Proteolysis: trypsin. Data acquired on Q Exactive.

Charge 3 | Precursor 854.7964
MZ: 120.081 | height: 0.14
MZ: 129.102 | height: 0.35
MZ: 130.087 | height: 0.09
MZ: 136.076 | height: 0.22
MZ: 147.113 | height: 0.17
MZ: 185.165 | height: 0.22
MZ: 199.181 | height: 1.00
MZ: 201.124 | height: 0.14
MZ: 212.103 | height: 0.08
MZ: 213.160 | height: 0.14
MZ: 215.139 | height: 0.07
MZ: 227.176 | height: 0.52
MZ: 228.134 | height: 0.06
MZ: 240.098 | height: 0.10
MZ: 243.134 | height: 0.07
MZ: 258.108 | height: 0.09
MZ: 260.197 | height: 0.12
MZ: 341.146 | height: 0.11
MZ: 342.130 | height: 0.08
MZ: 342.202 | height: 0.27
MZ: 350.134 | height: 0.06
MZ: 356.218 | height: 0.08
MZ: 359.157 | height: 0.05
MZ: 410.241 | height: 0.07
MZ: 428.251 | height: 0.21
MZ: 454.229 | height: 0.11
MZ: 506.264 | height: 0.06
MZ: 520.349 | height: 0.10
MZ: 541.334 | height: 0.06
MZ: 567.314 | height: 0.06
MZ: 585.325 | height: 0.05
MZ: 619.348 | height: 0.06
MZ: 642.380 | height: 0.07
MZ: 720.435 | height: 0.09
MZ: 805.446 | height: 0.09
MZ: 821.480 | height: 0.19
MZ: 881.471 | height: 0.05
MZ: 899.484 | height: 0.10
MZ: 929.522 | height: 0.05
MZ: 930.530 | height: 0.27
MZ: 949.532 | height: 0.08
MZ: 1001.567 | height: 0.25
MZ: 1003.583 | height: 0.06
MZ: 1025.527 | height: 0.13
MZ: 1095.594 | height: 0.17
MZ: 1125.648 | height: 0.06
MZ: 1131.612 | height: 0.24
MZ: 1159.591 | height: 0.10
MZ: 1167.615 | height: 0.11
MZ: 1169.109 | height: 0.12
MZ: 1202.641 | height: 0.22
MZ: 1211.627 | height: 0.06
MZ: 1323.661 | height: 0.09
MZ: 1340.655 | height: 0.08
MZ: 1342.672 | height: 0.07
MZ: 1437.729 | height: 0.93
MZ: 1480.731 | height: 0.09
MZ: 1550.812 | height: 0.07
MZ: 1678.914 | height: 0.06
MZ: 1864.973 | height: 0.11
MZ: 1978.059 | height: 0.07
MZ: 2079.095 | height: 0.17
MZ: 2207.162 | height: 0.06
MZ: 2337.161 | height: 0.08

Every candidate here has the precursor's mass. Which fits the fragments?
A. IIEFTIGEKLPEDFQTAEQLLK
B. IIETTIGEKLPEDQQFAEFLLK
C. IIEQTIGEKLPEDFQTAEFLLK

Candidate C. b and y ions matched: 6 for A, 7 for B and 18 for C.

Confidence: high, 99%
Matched peaks: imm. F (120.08), y1-H2O (129.10), y1-NH3 (130.09), y1 (147.11), a2 (199.18), internal TI (215.14), b2 (227.18), internal EQ-H2O (240.10), internal IE (243.13), internal EQ (258.11), y2 (260.20), internal EQT-H2O (341.15), internal PED (342.13), b3 (356.22), internal EQT (359.16), internal IGEK (428.25), y4 (520.35), b5-H2O (567.31), b5 (585.33), y6 (720.44), y7 (821.48), y8 (949.53), b10 (1125.65), y20-H2O^2 (1159.59), y10 (1211.63), y11-NH3 (1323.66), y12 (1437.73), y13 (1550.81), y14 (1678.91), y16 (1864.97), y17 (1978.06), y18 (2079.10), y19 (2207.16)